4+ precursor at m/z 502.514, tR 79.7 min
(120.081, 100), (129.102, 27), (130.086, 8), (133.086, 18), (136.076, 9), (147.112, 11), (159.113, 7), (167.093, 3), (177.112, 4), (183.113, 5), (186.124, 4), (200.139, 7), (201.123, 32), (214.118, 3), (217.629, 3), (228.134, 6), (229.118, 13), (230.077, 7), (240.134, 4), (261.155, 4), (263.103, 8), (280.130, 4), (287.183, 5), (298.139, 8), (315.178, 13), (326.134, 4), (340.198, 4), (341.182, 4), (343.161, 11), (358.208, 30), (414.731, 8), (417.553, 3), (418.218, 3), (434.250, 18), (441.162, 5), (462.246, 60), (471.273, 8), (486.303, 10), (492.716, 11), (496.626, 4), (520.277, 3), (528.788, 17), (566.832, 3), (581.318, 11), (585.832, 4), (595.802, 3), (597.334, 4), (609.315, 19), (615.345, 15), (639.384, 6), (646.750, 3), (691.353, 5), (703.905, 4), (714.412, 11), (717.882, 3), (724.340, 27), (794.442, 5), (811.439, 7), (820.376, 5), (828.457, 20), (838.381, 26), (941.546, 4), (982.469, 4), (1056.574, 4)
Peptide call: [Carbamidomethyl]-RTFFDNIDLNVEKPNK [75%] or something else [25%]
Peak identities:
imm. F: 120.081
y_1-H2O: 129.102
y_1-NH3: 130.086
y_1: 147.112
NV-CO internal: 186.124
NI-CO internal: 200.139
ID-CO internal: 201.123
NV internal: 214.118
NI internal: 228.134
ID internal: 229.118
DN internal: 230.077
y_2: 261.155
FD internal: 263.103
a_2: 287.183
b_2: 315.178
y_3-H2O: 340.198
y_3-NH3: 341.182
DNI internal: 343.161
y_3: 358.208
y_7^2: 414.731
a_3: 434.250
b_3: 462.246
y_8^2: 471.273
y_4: 486.303
y_9-NH3^2: 520.277
y_9^2: 528.788
a_4: 581.318
y_5-H2O: 597.334
b_4: 609.315
y_5: 615.345
y_12-NH3^2: 691.353
y_6: 714.412
b_5: 724.340
y_7-NH3: 811.439
b_6-H2O: 820.376
y_7: 828.457
b_6: 838.381
y_8: 941.546
y_9: 1056.574

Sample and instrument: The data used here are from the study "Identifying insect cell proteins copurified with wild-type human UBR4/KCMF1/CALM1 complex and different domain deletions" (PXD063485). The sample analysed here came from Trichoplusia ni. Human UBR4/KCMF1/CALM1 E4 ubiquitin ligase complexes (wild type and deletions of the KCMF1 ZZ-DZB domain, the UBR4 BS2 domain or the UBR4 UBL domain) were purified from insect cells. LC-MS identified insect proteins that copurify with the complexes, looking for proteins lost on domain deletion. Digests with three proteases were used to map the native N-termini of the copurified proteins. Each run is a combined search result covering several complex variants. Sample details: strain: High Five cells; material: purified recombinant human UBR4/KCMF1/CALM1 complex with copurified insect proteins; extract: HisTrap affinity and size-exclusion purification. Cleavage enzyme: trypsin. Fragmentation was carried out by HCD, with Orbitrap Exploris 480 as the instrument.